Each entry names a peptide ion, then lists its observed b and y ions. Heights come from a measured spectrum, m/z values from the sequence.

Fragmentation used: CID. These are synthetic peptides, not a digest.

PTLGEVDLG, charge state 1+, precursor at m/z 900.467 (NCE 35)
825.435 -> 100 "b8"; 803.415 -> 3 "y8"; 712.351 -> 69 "b7"; 702.367 -> 10 "y7"; 597.324 -> 40 "b6"
589.283 -> 2 "y6"; 532.261 -> 1 "y5"; 498.256 -> 17 "b5"; 369.213 -> 2 "b4"; 312.192 -> 1 "b3"

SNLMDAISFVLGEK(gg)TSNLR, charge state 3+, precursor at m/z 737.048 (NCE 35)
1230.680 -> 2 "y10"; 1191.608 -> 2 "b11"; 1131.612 -> 4 "y9"; 1078.524 -> 2 "b10"; 1061.552 -> 3 "y18++"
1018.528 -> 17 "y8"; 961.506 -> 6 "y7"; 947.988 -> 100 "y16++"; 882.468 -> 95 "y15++"; 860.932 -> 3 "b15++"
832.387 -> 8 "b8"; 824.954 -> 61 "y14++"; 810.409 -> 2 "b14++"; 789.436 -> 31 "y13++"; 745.355 -> 5 "b7"
689.378 -> 18 "y11++"; 632.271 -> 9 "b6"; 615.844 -> 15 "y10++"; 590.326 -> 12 "y5"; 566.309 -> 16 "y9++"
561.234 -> 5 "b5"; 509.767 -> 16 "y8++"; 489.278 -> 8 "y4"; 481.257 -> 2 "y7++"; 446.207 -> 8 "b4"
416.735 -> 3 "y6++"; 402.246 -> 4 "y3"; 315.166 -> 24 "b3"; 288.203 -> 4 "y2"

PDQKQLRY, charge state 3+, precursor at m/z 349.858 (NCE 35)
707.420 -> 2 "y5"; 579.325 -> 29 "y4"; 475.756 -> 100 "y7++"; 469.241 -> 27 "b4"; 451.266 -> 67 "y3"
433.746 -> 11 "b7++"; 418.243 -> 51 "y6++"; 341.146 -> 44 "b3"; 338.182 -> 31 "y2"; 299.153 -> 9 "b5++"
290.166 -> 38 "y4++"; 235.124 -> 7 "b4++"; 213.087 -> 98 "b2"; 182.081 -> 18 "y1"

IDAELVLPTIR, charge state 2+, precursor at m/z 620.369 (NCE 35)
1065.619 -> 2 "b10"; 1011.620 -> 6 "y9"; 940.583 -> 6 "y8"; 811.540 -> 25 "y7"; 754.435 -> 62 "b7"
698.456 -> 69 "y6"; 641.350 -> 58 "b6"; 599.388 -> 97 "y5"; 542.282 -> 29 "b5"; 506.314 -> 5 "y9++"
486.303 -> 100 "y4"; 429.198 -> 25 "b4"; 389.251 -> 1 "y3"; 300.155 -> 3 "b3"; 229.118 -> 3 "b2"

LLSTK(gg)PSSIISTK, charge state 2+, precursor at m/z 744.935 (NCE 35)
1342.758 -> 3 "b12"; 1262.695 -> 7 "y11"; 1241.710 -> 1 "b11"; 1175.663 -> 4 "y10"; 1154.678 -> 5 "b10"
1074.615 -> 10 "y9"; 1041.594 -> 3 "b9"; 928.510 -> 3 "b8"; 841.478 -> 1 "b7"; 832.477 -> 100 "y8"
735.425 -> 31 "y7"; 688.393 -> 18 "y12++"; 671.882 -> 3 "b12++"; 657.393 -> 37 "b5"; 648.393 -> 2 "y6"
631.851 -> 56 "y11++"; 621.359 -> 4 "b11++"; 588.335 -> 26 "y10++"; 577.843 -> 1 "b10++"; 561.361 -> 2 "y5"
537.811 -> 17 "y9++"; 448.277 -> 4 "y4"; 415.255 -> 2 "b4"; 377.727 -> 2 "b6++"; 335.193 -> 5 "y3"
314.207 -> 2 "b3"; 227.175 -> 2 "b2"